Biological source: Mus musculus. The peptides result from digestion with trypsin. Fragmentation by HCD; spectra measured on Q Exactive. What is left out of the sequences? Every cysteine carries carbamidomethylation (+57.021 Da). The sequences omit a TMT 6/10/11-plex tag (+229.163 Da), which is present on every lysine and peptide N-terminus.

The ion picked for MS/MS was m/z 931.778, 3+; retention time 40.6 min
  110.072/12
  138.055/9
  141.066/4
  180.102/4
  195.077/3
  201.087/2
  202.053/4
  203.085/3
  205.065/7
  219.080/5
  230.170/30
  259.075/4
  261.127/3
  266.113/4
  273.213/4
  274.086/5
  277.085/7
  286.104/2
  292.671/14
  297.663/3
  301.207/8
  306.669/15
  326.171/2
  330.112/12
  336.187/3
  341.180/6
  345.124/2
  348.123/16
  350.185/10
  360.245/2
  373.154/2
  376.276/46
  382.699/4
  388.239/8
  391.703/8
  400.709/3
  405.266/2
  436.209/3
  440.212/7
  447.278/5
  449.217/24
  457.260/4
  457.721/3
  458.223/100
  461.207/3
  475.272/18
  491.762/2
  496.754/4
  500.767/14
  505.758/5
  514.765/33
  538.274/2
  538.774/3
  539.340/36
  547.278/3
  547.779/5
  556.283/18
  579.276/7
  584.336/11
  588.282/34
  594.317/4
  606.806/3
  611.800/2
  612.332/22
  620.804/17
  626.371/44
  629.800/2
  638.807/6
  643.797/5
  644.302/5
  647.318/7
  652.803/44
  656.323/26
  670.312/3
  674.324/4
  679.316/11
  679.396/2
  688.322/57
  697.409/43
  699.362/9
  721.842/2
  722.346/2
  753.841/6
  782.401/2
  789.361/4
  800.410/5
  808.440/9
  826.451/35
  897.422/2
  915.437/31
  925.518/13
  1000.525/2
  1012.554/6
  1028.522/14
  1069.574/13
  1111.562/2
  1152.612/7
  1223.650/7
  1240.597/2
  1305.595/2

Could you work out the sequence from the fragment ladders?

Neutral precursor mass: 2792.312 Da, from m/z 931.778 at charge 3+.

We read the y series from the C-terminus, starting from water plus a proton (19.018):
y1 376.276: +357.258 = K(+229.16)
y2 539.340: +163.064 = Y
y3 626.371: +87.031 = S
y4 697.409: +71.038 = A
y5 826.451: +129.042 = E
y6 925.518: +99.067 = V
y7 1012.554: +87.036 = S
y8 1069.574: +57.020 = G
MH+ exceeds the last y ion by 1723.75, corresponding to unidentified residues

Here is the b series, read from the N-terminus and starting from a proton (1.007):
b1 301.207: +300.200 = A with the terminal +229.16
b2 388.239: +87.032 = S
b3 475.272: +87.033 = S
b4 612.332: +137.060 = H
b5 699.362: +87.030 = S
b6 800.410: +101.048 = T
b7 915.437: +115.027 = D
b8 1028.522: +113.085 = L/I

b 1028.522 plus y 1069.574 differs from the neutral mass plus two protons by 696.23 = unidentified residues

So far the sequence reads ASSHSTDL[696.23]GSVEASYK, with masses in place of the unread parts. L = Leu or Ile.

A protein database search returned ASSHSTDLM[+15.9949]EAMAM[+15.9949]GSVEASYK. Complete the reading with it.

M[+15.9949]EAMAM[+15.9949] weighs 696.228, for the gap of 696.23.
Peptide mass: 2792.307 Da (calculated).

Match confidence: 98%
Marked peaks: 110.072 imm H; 201.087 internal EA; 203.085 internal AM; 205.065 internal M[+15.9949]G; 219.080 internal AM[+15.9949]; 230.170 cleaved tag; 259.075 internal M[+15.9949]E-18; 261.127 internal LM[+15.9949]; 273.213 a1; 277.085 internal M[+15.9949]E; 297.663 b4-18^2+; 301.207 b1; 306.669 b4^2+; 330.112 internal M[+15.9949]EA-18; 341.180 b5-18^2+; 348.123 internal M[+15.9949]EA; 350.185 b5^2+; 360.245 a2; 376.276 y1; 388.239 b2; 391.703 b6-18^2+; 400.709 b6^2+; 447.278 a3; 449.217 b7-18^2+; 457.260 b3-18; 458.223 b7^2+; 461.207 internal LM[+15.9949]EA; 475.272 b3; 505.758 b8-18^2+; 514.765 b8^2+; 539.340 y2; 579.276 b9-18^2+; 584.336 a4; 588.282 b9^2+; 594.317 b4-18; 612.332 b4; 626.371 y3; 643.797 b10-18^2+; 644.302 b10-18^2+ isotope; 652.803 b10^2+; 679.316 b11-18^2+; 679.396 y4-18; 688.322 b11^2+; 697.409 y4; 699.362 b5; 753.841 b12^2+; 782.401 b6-18; 789.361 b13^2+; 800.410 b6; 808.440 y5-18; 826.451 y5; 897.422 b7-18; 915.437 b7; 925.518 y6; 1000.525 a8; 1012.554 y7; 1028.522 b8; 1069.574 y8; 1111.562 b9-64; 1152.612 y9-64; 1223.650 y10-64; 1240.597 b10-64